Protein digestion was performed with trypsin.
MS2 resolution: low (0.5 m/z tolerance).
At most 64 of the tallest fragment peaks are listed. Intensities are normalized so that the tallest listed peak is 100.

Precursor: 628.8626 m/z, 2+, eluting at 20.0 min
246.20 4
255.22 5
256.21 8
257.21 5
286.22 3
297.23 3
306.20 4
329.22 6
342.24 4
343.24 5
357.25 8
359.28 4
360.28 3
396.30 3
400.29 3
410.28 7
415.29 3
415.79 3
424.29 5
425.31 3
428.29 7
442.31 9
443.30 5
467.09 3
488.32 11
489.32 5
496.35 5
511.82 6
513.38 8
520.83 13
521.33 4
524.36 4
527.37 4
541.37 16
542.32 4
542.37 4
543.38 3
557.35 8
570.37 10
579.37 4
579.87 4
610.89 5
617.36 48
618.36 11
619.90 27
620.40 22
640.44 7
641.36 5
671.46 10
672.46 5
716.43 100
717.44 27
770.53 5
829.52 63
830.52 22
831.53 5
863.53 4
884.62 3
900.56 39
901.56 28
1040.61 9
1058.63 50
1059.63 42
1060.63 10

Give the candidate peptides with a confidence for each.
VVGTALVEELAR
P(correct): 0.99
Other contenders: none close

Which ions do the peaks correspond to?
246.20: y2, 256.21: b3, 329.22: a4, 342.24: y3-17, 357.25: b4, 359.28: y3, 400.29: a5, 410.28: b5-18, 415.29: y7^2, 428.29: b5, 488.32: y4, 489.32: y4 iso1, 513.38: a6, 520.83: y10-18^2, 541.37: b6, 542.32: b6 iso1, 570.37: y11-18^2, 579.37: y11^2, 617.36: y5, 618.36: y5 iso1, 619.90: precursor-18^2, 640.44: b7, 716.43: y6, 717.44: y6 iso1, 829.52: y7, 830.52: y7 iso1, 900.56: y8, 901.56: y8 iso1, 1040.61: y10-18, 1058.63: y10, 1059.63: y10 iso1

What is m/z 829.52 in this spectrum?
At m/z 829.52 the ion is y7, which denotes the last 7 residues (LVEELAR), charge 1+.

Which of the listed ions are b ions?
b3, b4, b5, b6 and b7.